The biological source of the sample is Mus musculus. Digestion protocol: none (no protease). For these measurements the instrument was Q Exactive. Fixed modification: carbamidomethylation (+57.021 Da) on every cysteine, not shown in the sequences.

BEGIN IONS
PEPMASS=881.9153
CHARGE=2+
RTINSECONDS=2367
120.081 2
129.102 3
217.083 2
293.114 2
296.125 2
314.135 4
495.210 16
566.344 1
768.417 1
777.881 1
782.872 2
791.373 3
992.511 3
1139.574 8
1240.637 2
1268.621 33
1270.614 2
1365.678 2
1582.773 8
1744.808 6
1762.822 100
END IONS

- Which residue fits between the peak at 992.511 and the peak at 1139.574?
  The spacing comes out at 147.063. That corresponds to phenylalanine (F), residue mass 147.068.

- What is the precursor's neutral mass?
  Taking the proton mass 1.00728 off the m/z and then multiplying by 2 gives 1761.816 Da.

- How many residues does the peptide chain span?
  It has 15 residues.

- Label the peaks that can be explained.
  495.210 → y4
566.344 → b5
768.417 → b7 +AM
992.511 → b9 +SH
1139.574 → b10 +F
1268.621 → b11 +E
1365.678 → b12 +P
791.373 → b14++ +SE
293.114 → y2-H2O
782.872 → b14-NH3++
1762.822 → parent
296.125 → internal-EPS-H2O
314.135 → internal-EPS
120.081 → imm(F)

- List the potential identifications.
  [Gln->pyro-Glu]-QRAKVAMSHFEPSEY - 0.99

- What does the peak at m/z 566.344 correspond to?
  m/z 566.344 is b5: the first 5 residues (QRAKV), charge 1+.

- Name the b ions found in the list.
  b5, b7, b9, b10, b11, b12 and b14.

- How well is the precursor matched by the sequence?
  Theoretical m/z 881.9145; mass error +0.9 ppm.

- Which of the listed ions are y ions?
  y4.